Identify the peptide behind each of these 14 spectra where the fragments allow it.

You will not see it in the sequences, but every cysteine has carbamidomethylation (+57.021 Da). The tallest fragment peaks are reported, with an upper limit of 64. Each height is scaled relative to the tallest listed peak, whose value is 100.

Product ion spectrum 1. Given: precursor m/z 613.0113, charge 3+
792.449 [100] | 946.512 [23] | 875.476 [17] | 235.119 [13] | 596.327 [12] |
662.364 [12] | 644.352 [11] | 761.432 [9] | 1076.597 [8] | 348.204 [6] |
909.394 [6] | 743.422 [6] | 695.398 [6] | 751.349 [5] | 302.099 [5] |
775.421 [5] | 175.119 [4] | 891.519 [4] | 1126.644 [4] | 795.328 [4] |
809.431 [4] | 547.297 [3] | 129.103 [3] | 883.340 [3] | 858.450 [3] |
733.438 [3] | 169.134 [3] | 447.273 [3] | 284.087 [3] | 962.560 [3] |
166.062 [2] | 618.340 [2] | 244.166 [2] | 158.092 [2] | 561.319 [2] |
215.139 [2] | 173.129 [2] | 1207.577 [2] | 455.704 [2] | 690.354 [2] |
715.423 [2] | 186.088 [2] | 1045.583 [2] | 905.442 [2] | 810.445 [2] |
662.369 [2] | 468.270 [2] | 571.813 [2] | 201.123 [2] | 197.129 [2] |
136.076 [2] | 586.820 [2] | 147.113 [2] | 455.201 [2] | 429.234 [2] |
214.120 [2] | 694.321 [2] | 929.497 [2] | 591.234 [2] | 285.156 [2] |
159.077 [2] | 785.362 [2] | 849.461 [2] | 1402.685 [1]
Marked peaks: y7 at 792.449, b9 at 946.512, b8 at 875.476, b2 at 235.119, y5 at 596.327, b6 at 662.364, b6-H2O at 644.352, b7 at 761.432, y10 at 1076.597, b3 at 348.204, b7-H2O at 743.422, y6 at 695.398, y7-NH3 at 775.421, y1 at 175.119, y8 at 891.519, int. PVNHV at 547.297, b8-NH3 at 858.450, a7 at 733.438, int. VP-CO at 169.134, b4 at 447.273, y9 at 962.560, int. PVNHVA at 618.340, y1-NH3 at 158.092, b5 at 561.319, int. TV-CO at 173.129, int. NA at 186.088, b10 at 1045.583, int. TV at 201.123, int. VP at 197.129, b8-H2O^2 at 429.234, int. VN at 214.120, int. VNA at 285.156
Top candidate: PHIVNTVNAVPVNHVAR
Confidence: secure
Mods: none
Molecular formula: C81H133N27O22
Share of listed intensity explained: 77%
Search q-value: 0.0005
Protein's organism: Sordaria macrospora
Stretches of unproven order: P1-H2, N13-A16

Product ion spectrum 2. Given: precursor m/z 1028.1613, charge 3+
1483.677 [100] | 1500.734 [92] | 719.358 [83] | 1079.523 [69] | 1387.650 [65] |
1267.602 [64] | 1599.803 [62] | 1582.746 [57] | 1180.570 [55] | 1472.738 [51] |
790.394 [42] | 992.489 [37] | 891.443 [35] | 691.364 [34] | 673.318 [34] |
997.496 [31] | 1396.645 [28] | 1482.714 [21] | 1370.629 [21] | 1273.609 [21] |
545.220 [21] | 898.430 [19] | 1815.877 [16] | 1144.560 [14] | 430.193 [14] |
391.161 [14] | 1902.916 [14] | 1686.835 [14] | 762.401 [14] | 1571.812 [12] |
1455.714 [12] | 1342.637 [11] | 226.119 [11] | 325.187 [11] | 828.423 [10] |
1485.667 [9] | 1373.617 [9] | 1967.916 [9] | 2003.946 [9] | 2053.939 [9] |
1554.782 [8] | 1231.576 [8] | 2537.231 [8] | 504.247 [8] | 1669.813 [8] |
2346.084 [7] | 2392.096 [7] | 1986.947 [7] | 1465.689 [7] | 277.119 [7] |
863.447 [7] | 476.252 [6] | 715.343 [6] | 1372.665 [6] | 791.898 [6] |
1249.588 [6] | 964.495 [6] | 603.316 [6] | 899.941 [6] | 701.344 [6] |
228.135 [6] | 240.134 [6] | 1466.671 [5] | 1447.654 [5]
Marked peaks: y15 at 1483.677, b13 at 1500.734, y7 at 719.358, y11 at 1079.523, b12 at 1387.650, y13 at 1267.602, b14 at 1599.803, y16 at 1582.746, y12 at 1180.570, a13 at 1472.738, y8 at 790.394, y10 at 992.489, y9 at 891.443, b6 at 673.318, b9 at 997.496, y14 at 1396.645, b13-H2O at 1482.714, b12-NH3 at 1370.629, b11 at 1273.609, b5 at 545.220, b8 at 898.430, b16 at 1815.877, b10 at 1144.560, b4 at 430.193, int. FEN at 391.161, b17 at 1902.916, b15 at 1686.835, a14 at 1571.812, int. PQ at 226.119, int. PQV at 325.187, b18 at 2003.946, int. QVFE at 504.247, b15-NH3 at 1669.813, b18-NH3 at 1986.947, int. FE at 277.119, int. PQVFEN at 715.343, b14-NH3^2 at 791.898, y13-H2O at 1249.588, y7-H2O at 701.344, int. QV at 228.135, b2-H2O at 240.134
Top candidate: KEGDDKPQVFENIVSESTSTTAPTS(fo)SATK
Confidence: outside chance
Also possible: KEGDDKPQVFENIVSESTSTTAPTSS(fo)ATK (outside chance); KEGDDKPQVFENIVSESTSTTAPT(fo)SSATK (outside chance); KEGDDKPQVFENIVSESTSTTAPTSSAT(fo)K (outside chance)
Same sequence; the site is what is uncertain.
Protein's organism: Sordaria macrospora

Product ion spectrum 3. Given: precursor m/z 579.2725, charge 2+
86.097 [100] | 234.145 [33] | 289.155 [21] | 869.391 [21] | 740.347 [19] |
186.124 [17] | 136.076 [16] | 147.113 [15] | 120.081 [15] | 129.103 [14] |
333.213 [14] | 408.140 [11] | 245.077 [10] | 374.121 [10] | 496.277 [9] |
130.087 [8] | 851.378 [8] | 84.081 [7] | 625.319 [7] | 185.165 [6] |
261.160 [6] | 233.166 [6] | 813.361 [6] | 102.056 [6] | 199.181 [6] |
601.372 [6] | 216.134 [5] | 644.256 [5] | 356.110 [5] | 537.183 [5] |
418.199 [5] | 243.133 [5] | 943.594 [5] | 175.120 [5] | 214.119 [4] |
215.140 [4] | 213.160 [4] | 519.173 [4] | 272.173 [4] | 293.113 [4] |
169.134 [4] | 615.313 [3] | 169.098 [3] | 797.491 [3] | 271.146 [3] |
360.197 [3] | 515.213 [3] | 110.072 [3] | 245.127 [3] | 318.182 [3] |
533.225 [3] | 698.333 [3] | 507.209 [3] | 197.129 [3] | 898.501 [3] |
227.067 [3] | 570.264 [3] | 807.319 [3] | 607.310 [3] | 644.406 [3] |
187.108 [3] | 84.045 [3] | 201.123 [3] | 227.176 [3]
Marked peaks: Imm-L/I at 86.097, y2 at 234.145, b2 at 289.155, y7 at 869.391, y6 at 740.347, Imm-Y at 136.076, y1 at 147.113, Imm-F at 120.081, y1-H2O at 129.103, y3 at 333.213, int. DEY at 408.140, int. ED at 245.077, int. EDE at 374.121, y4 at 496.277, y1-NH3 at 130.087, y7-H2O at 851.378, Imm-K-NH3 at 84.081, y5 at 625.319, a2 at 261.160, Imm-E at 102.056, y2-H2O at 216.134, b5-H2O at 644.256, int. EDE-H2O at 356.110, int. EDEY at 537.183, b3 at 418.199, int. LE at 243.133, int. LE-CO at 215.140, int. EY at 293.113, int. VS-H2O at 169.098, b2-H2O at 271.146, b4-H2O at 515.213, b4 at 533.225, int. DEYV at 507.209, int. ED-H2O at 227.067, p-H2O^2 at 570.264, b6-H2O at 807.319, y5-H2O at 607.310, int. VS at 187.108, Imm-E-H2O at 84.045
Top candidate: (fo)-FLEDEYVSK
Confidence: favoured

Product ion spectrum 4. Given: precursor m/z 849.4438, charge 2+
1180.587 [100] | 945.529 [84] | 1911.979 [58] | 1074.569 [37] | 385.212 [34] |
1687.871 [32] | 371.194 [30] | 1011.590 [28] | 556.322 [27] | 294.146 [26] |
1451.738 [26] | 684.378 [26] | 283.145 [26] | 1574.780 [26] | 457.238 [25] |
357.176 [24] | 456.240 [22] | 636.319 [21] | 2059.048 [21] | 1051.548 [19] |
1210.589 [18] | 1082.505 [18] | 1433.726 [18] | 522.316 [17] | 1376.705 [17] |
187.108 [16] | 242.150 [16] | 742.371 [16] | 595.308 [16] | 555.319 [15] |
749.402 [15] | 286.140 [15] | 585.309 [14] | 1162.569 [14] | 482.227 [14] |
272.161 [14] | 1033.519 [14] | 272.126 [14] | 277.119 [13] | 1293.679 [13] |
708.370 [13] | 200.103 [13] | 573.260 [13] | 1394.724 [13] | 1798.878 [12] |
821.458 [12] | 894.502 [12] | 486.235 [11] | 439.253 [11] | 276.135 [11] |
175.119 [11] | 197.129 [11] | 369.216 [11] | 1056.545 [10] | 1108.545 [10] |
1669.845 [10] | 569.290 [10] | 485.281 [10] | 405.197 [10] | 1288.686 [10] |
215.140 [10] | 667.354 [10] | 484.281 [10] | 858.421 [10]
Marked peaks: b10 at 1180.587, b13 at 1451.738, int. QVE at 357.176, b9 at 1051.548, y11-H2O at 1210.589, b13-H2O at 1433.726, b12-H2O at 1376.705, b2 at 242.150, y3-H2O at 286.140, b10-H2O at 1162.569, int. ITG at 272.161, b9-H2O at 1033.519, b11 at 1293.679, b6 at 708.370, b12 at 1394.724, b7 at 821.458, y4 at 405.197
Top candidate: IQVEHTITEEITGID
Confidence: probable
Mods: none
Molecular formula: C73H120N18O28
Share of listed intensity explained: 28%
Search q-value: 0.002
Protein's organism: Sordaria macrospora
Termini: one end was not made by the enzyme
Stretches of unproven order: I1-Q2, V3-T6, T8-E9, I14-D15

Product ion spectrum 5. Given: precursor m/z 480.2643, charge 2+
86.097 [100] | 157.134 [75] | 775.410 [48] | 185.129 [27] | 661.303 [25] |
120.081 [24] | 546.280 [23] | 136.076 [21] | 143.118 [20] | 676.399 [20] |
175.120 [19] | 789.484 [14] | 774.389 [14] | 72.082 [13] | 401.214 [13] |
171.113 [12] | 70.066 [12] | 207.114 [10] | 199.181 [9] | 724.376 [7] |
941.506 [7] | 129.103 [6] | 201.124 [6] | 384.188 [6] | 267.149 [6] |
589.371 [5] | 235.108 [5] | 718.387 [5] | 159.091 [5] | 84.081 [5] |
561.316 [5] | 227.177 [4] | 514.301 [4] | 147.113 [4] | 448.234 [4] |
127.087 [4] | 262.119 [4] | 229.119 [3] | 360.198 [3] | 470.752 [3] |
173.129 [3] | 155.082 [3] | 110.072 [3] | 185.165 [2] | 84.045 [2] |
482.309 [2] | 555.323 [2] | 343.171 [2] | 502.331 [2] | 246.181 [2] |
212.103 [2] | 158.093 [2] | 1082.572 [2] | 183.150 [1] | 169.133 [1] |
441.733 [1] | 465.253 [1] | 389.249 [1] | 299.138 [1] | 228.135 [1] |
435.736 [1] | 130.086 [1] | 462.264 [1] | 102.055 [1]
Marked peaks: Imm-L/I at 86.097, a2 at 157.134, b2 at 185.129, y5 at 661.303, y4 at 546.280, y1 at 175.120, y6 at 774.389, int. LI-CO at 199.181, int. ID-CO at 201.124, Imm-W at 159.091, int. LI at 227.177, int. ID at 229.119, y3 at 360.198, p-H2O^2 at 470.752, y3-NH3 at 343.171, y1-NH3 at 158.093
Top candidate: ALIDWNAR via the M+1 peak
Confidence: secure
Mods: none
Molecular formula: C43H67N13O12
Share of listed intensity explained: 50%
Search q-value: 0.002
Protein's organism: Sordaria macrospora
Stretches of unproven order: A1-L2, N6-A7

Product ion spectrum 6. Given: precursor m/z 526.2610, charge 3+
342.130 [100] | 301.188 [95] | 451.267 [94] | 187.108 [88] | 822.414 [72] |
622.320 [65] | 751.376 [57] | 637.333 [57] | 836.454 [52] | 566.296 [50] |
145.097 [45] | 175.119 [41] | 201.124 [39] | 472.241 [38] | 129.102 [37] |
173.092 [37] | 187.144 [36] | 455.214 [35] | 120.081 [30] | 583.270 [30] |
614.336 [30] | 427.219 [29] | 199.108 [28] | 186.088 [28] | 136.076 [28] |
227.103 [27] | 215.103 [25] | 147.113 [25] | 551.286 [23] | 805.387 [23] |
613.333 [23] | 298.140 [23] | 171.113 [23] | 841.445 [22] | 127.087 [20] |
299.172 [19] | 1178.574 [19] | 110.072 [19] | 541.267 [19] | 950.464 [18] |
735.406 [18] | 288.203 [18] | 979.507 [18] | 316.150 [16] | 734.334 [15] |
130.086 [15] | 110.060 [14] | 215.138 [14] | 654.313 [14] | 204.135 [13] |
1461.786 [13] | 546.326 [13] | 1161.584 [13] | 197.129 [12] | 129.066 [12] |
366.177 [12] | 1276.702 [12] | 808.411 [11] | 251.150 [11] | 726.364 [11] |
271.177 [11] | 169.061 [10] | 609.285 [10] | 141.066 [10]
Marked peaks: int. PED at 342.130, y3 at 451.267, y7 at 822.414, y6 at 751.376, y5 at 637.333, y4 at 566.296, a2 at 145.097, y1 at 175.119, b2 at 173.092, int. PEDL at 455.214, int. PEDLQ at 583.270, Imm-Y at 136.076, y7-NH3 at 805.387, y10 at 1178.574, y8 at 950.464, y2 at 288.203, y11^2 at 654.313, y2-NH3 at 271.177, b6-H2O at 609.285
Top candidate: ATPEDLQANADYIR
Confidence: secure
Mods: none
Molecular formula: C67H105N19O25
Share of listed intensity explained: 40%
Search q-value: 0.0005
Protein's organism: Sordaria macrospora
Termini: one end was not made by the enzyme
Stretches of unproven order: A1-T2, D5-L6

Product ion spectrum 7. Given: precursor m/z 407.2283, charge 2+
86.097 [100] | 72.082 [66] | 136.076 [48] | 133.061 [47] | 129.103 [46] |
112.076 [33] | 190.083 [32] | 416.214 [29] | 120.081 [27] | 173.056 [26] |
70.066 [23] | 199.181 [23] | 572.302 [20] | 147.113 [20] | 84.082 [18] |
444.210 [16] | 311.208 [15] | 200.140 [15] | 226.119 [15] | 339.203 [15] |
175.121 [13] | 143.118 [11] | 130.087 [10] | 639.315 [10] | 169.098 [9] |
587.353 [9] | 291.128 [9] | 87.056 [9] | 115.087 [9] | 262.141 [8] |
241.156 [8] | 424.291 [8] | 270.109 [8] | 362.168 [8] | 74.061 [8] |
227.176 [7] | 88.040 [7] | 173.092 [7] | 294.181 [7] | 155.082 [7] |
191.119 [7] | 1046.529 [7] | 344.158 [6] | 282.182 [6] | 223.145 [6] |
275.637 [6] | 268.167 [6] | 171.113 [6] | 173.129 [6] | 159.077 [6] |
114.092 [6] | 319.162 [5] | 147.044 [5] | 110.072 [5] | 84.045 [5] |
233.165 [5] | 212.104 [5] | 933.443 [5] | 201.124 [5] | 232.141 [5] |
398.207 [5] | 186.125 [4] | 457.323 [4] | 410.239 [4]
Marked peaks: Imm-L/I at 86.097, y1 at 133.061, y2 at 190.083, y2-NH3 at 173.056, Imm-P at 70.066, a4 at 311.208, int. GPA at 226.119, b4 at 339.203, a2 at 143.118, y3 at 291.128, Imm-N at 87.056, y4 at 362.168, Imm-T at 74.061, y4-H2O at 344.158, int. PAL at 282.182, b3 at 268.167, b2 at 171.113
Top candidate: IGPALATGN
Confidence: secure
Mods: none
Molecular formula: C35H60N10O12
Share of listed intensity explained: 37%
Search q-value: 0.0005
Protein's organism: Sordaria macrospora
Termini: one end was not made by the enzyme
Stretches of unproven order: I1-G2

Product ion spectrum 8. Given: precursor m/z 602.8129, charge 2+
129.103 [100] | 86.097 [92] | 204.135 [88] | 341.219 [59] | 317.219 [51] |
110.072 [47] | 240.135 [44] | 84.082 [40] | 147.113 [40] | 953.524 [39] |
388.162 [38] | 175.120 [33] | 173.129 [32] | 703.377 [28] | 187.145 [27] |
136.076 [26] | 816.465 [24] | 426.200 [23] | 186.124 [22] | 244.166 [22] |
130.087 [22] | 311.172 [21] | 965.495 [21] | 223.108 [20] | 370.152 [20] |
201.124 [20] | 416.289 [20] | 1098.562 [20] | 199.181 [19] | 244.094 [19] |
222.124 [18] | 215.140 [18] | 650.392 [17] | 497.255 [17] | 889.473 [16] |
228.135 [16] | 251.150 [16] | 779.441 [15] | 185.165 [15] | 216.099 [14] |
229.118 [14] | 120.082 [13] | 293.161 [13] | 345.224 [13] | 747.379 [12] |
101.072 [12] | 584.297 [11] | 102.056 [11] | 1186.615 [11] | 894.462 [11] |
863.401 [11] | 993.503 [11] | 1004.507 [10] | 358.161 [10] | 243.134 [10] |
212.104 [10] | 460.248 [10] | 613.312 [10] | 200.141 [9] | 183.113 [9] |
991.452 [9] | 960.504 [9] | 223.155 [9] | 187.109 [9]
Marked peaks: y1-H2O at 129.103, Imm-L/I at 86.097, y3 at 341.219, Imm-H at 110.072, Imm-K-NH3 at 84.082, y1 at 147.113, y8 at 953.524, b3 at 388.162, y6 at 703.377, Imm-Y at 136.076, y7 at 816.465, y2 at 244.166, y1-NH3 at 130.087, a2 at 223.108, b3-H2O at 370.152, Imm-F at 120.082, b7 at 863.401
Top candidate: SYHLTFNPPK via the M+1 peak
Confidence: secure
Mods: none
Molecular formula: C57H82N14O15
Share of listed intensity explained: 43%
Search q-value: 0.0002
Protein's organism: Sordaria macrospora
Stretches of unproven order: S1-Y2, T5-N7

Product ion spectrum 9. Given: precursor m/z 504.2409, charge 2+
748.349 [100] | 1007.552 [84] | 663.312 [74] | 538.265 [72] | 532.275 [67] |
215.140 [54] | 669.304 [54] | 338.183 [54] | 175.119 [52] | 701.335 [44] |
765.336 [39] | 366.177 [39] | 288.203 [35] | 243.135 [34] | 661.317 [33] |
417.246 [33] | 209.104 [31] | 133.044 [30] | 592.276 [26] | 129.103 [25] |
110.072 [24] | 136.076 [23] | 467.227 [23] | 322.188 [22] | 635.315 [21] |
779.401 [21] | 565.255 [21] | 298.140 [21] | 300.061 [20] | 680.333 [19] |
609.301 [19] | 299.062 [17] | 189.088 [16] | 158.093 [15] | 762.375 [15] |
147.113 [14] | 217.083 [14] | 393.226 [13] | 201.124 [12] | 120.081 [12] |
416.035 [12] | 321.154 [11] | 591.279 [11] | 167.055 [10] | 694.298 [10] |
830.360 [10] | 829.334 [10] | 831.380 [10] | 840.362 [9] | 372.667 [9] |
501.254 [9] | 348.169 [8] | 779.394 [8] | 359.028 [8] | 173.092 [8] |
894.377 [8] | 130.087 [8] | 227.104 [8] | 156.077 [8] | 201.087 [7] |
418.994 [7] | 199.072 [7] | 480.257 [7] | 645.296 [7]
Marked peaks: b5 at 538.265, b6 at 669.304, b3 at 338.183, y1 at 175.119, Imm-H at 110.072, Imm-Y at 136.076, y1-NH3 at 158.093, y2-NH3 at 321.154
Top candidate: HSLAEMYR via the M+1 peak
Confidence: favoured

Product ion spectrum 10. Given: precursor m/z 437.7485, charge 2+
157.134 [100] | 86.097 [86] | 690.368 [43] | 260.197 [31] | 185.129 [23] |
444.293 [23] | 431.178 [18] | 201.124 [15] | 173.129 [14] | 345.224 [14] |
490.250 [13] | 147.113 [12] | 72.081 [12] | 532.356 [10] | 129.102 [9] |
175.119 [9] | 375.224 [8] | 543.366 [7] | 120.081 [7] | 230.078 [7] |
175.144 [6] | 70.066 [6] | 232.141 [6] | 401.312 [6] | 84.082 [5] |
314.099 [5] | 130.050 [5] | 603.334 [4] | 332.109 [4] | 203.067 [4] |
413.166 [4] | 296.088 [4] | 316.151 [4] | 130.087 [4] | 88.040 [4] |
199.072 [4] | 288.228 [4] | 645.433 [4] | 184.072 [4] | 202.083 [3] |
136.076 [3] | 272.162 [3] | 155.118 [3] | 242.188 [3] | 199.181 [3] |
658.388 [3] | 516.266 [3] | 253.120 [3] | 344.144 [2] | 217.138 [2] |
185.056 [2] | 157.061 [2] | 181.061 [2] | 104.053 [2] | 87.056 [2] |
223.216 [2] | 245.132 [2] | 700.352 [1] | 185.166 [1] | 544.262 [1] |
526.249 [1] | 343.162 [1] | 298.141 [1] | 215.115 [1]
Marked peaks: a2 at 157.134, Imm-L/I at 86.097, y6 at 690.368, y2 at 260.197, b2 at 185.129, int. SIDD at 431.178, int. LS at 201.124, int. LS-CO at 173.129, y4 at 490.250, y1 at 147.113, y1-H2O at 129.102, y3 at 375.224, Imm-K-NH3 at 84.082, y5 at 603.334, int. SID at 316.151, y1-NH3 at 130.087, Imm-D at 88.040, b3 at 272.162, y2-H2O at 242.188, int. IDD at 344.144, int. SID-H2O at 298.141
Top candidate: ALSIDDLK
Confidence: secure
Mods: none
Molecular formula: C38H67N9O14
Share of listed intensity explained: 67%
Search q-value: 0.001
Protein's organism: Sordaria macrospora
Termini: one end was not made by the enzyme
Stretches of unproven order: A1-L2

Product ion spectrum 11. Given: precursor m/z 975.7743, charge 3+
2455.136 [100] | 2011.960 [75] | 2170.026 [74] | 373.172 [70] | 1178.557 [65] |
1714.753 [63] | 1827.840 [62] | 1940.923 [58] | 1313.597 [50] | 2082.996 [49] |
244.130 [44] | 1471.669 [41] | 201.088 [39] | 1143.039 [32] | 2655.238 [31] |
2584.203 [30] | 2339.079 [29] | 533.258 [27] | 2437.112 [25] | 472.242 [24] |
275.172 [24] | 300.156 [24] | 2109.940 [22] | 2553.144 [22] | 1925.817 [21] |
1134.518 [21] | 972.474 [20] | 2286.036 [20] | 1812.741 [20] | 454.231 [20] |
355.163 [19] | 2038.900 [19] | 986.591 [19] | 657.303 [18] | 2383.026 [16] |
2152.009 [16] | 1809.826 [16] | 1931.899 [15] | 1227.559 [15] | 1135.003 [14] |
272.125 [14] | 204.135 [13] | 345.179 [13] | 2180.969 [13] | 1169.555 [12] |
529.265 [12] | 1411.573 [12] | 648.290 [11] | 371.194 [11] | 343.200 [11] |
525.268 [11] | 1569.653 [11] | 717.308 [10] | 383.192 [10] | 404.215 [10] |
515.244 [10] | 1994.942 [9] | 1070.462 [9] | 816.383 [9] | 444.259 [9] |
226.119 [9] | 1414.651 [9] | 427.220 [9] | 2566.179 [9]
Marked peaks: b20 at 2011.960, y21-H3PO4 at 2170.026, b4 at 373.172, y23-H3PO4^2 at 1178.557, y16-H3PO4 at 1714.753, y17-H3PO4 at 1827.840, y18-H3PO4 at 1940.923, y12-H3PO4 at 1313.597, y20-H3PO4 at 2082.996, b3 at 244.130, y14-H3PO4 at 1471.669, int. AE at 201.088, y22-H3PO4^2 at 1143.039, y26-H3PO4 at 2655.238, y25-H3PO4 at 2584.203, y5 at 533.258, b5 at 472.242, y3 at 275.172, int. AEV at 300.156, y19 at 2109.940, y24 at 2553.144, y17 at 1925.817, y21^2 at 1134.518, y9-H3PO4 at 972.474, y16 at 1812.741, b5-H2O at 454.231, b4-H2O at 355.163, y18 at 2038.900, y12-H3PO4^2 at 657.303, y22 at 2383.026, int. AAE at 272.125, y2 at 204.135, a4 at 345.179, y20 at 2180.969, y12 at 1411.573, y6 at 648.290, int. AAEV at 371.194, int. SAAL at 343.200, b6-H2O at 525.268, y14 at 1569.653, y7-H3PO4 at 717.308, y4 at 404.215, y5-H2O at 515.244, b20-NH3 at 1994.942, y9 at 1070.462, b9 at 816.383, b3-H2O at 226.119, y13-H3PO4 at 1414.651
Top candidate: TAAEVADSAALLNEGTPEDRVS(ph)DEEAGK
Confidence: secure
Mods: phosphorylation on S22
Molecular formula: C116H190N33O53P
Share of listed intensity explained: 80%
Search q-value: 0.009
Protein's organism: Sordaria macrospora
Stretches of unproven order: T1-A3, N13-E14, G15-T16, P17-D19, V21-S22, G27-K28

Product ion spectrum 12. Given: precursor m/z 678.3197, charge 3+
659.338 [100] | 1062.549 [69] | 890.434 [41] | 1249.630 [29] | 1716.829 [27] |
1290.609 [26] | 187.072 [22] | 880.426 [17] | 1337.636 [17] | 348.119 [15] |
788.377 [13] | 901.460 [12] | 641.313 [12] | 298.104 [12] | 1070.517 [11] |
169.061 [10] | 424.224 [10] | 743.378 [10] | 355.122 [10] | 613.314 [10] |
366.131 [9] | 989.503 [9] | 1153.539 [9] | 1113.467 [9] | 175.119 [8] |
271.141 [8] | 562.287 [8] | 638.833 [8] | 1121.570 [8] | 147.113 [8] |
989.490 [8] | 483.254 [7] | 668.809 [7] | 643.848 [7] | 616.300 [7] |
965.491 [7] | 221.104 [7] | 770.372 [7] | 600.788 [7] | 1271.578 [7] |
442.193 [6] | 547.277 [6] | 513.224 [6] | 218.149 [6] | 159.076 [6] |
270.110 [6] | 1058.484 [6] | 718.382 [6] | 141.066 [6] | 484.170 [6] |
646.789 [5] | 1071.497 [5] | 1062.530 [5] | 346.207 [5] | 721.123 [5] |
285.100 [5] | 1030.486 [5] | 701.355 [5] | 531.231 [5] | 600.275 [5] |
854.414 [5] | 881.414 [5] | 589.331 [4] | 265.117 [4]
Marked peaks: y6 at 659.338, y15 at 1716.829, b2 at 187.072, y7 at 788.377, y8 at 901.460, y6-H2O at 641.313, b3-H2O at 298.104, b2-H2O at 169.061, b4-H2O at 355.122, b10-H2O at 1113.467, y5 at 562.287, y1 at 147.113, y11^2 at 643.848, y7-H2O at 770.372, int. PSEQ at 442.193, y2 at 218.149, a2 at 159.076, b5-H2O at 484.170, y3 at 346.207, y9 at 1030.486, y12^2 at 701.355
Top candidate: EGEGEEDKKELEPSEQAK via the M+1 peak
Confidence: secure
Mods: none
Molecular formula: C83H134N22O37
Share of listed intensity explained: 39%
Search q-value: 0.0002
Protein's organism: Sordaria macrospora
Stretches of unproven order: E1-G2, G4-E6, S14-E15

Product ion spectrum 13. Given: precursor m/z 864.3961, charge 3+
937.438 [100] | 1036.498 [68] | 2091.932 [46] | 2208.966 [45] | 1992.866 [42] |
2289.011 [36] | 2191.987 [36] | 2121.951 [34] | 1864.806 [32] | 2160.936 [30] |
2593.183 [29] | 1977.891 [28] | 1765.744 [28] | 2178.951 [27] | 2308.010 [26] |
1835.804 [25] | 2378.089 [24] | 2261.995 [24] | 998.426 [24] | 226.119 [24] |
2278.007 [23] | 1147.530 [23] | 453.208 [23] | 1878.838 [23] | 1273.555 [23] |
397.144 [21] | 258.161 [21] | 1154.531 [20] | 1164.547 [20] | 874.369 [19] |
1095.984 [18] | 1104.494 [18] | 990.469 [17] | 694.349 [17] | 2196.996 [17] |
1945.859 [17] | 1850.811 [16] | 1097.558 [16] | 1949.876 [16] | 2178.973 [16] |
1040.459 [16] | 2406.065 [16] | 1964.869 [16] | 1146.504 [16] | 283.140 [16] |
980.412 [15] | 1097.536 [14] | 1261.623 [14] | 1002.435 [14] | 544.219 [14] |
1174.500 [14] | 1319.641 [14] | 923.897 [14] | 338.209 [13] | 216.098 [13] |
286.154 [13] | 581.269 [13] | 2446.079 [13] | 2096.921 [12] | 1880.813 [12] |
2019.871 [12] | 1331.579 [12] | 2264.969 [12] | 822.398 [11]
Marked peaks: y7 at 937.438, y8 at 1036.498, b19-NH3 at 2121.951, b9 at 998.426, y9-NH3 at 1147.530, y3 at 453.208, b11 at 1273.555, y9 at 1164.547, y5 at 694.349, int. QGP at 283.140, b9-H2O at 980.412, y10 at 1261.623, y4 at 581.269, b17-NH3 at 1880.813, y6 at 822.398
Top candidate: VGDPFHDETFQGPQVS(fo)QLQYDR
Confidence: uncertain

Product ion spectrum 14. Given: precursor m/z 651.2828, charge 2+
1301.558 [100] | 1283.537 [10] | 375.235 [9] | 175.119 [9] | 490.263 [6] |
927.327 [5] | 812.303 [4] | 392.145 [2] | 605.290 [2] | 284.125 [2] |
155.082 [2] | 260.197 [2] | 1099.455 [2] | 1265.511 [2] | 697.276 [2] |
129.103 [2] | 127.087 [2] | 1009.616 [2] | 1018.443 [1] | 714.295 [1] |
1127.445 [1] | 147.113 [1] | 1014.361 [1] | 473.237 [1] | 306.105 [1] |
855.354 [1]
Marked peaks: p at 1301.558, y3 at 375.235, y1 at 175.119, y4 at 490.263, b8 at 927.327, b7 at 812.303, y5 at 605.290, b3 at 284.125, b2 at 155.082, a10 at 1099.455, b6 at 697.276, a2 at 127.087, y8 at 1018.443, b10 at 1127.445, b9 at 1014.361, y4-NH3 at 473.237
Top candidate: GPEYVEDDSIR + a sodium ion in place of a proton (+21.982 Da) (site open)
Confidence: probable
Protein's organism: Sordaria macrospora

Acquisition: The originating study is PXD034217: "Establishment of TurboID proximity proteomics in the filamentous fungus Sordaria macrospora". The sample was sourced from Sordaria macrospora. Protease: trypsin. Instrument of acquisition: Q Exactive HF. Fragment peaks have been charge-reduced to 1+ wherever their charge could be determined.